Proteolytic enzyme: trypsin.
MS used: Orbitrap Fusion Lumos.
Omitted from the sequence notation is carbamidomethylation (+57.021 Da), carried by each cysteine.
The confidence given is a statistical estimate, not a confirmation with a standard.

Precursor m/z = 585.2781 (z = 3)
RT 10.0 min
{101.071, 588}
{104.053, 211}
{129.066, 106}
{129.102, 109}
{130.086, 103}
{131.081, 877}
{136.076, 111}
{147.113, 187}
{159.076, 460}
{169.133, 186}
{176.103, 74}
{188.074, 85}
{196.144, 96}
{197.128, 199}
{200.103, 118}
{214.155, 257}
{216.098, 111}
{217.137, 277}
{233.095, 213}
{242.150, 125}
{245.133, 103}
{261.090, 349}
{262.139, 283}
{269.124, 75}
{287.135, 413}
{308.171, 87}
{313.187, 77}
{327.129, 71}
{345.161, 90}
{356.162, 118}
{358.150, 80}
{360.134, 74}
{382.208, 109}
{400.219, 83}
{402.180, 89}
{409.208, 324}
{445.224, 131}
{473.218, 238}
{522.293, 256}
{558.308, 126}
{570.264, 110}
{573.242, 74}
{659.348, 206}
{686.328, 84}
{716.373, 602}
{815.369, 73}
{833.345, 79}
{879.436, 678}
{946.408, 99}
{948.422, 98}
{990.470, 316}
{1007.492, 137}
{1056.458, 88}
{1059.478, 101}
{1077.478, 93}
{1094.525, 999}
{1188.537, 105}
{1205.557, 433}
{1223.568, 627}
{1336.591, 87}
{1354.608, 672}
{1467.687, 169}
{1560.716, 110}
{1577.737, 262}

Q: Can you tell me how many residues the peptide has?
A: 15 amino acid residues.

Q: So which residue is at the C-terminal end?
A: K (lysine).

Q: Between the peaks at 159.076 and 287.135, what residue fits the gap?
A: Gap of 128.059 observed, consistent with residue mass 128.059 for glutamine (Q).

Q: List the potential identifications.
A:
1. SAQIMESQYGHLFDK - 0.99

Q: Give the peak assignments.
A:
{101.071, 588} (immonium Q)
{104.053, 211} (immonium M)
{129.066, 106} (?)
{129.102, 109} (y1-H2O+)
{130.086, 103} (y1-NH3+)
{131.081, 877} (a2+)
{136.076, 111} (immonium Y)
{147.113, 187} (y1+)
{159.076, 460} (b2+)
{169.133, 186} (?)
{176.103, 74} (?)
{188.074, 85} (?)
{196.144, 96} (?)
{197.128, 199} (?)
{200.103, 118} (int(AQ))
{214.155, 257} (int(QI-CO))
{216.098, 111} (int(SQ))
{217.137, 277} (int(IM-CO))
{233.095, 213} (int(ME-CO))
{242.150, 125} (int(QI))
{245.133, 103} (int(IM))
{261.090, 349} (int(ME))
{262.139, 283} (y2+)
{269.124, 75} (b3-H2O+)
{287.135, 413} (b3+)
{308.171, 87} (int(GHL))
{313.187, 77} (int(AQI))
{327.129, 71} (?)
{345.161, 90} (?)
{356.162, 118} (?)
{358.150, 80} (int(YGH))
{360.134, 74} (?)
{382.208, 109} (b4-H2O+)
{400.219, 83} (b4+)
{402.180, 89} (?)
{409.208, 324} (y3+)
{445.224, 131} (?)
{473.218, 238} (?)
{522.293, 256} (y4+)
{558.308, 126} (?)
{570.264, 110} (?)
{573.242, 74} (?)
{659.348, 206} (y5+)
{686.328, 84} (?)
{716.373, 602} (y6+)
{815.369, 73} (?)
{833.345, 79} (?)
{879.436, 678} (y7+)
{946.408, 99} (?)
{948.422, 98} (?)
{990.470, 316} (y8-NH3+)
{1007.492, 137} (y8+)
{1056.458, 88} (?)
{1059.478, 101} (?)
{1077.478, 93} (?)
{1094.525, 999} (y9+)
{1188.537, 105} (?)
{1205.557, 433} (y10-H2O+)
{1223.568, 627} (y10+)
{1336.591, 87} (y11-H2O+)
{1354.608, 672} (y11+)
{1467.687, 169} (y12+)
{1560.716, 110} (?)
{1577.737, 262} (y13-H2O+)

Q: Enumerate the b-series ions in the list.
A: b2, b3 and b4.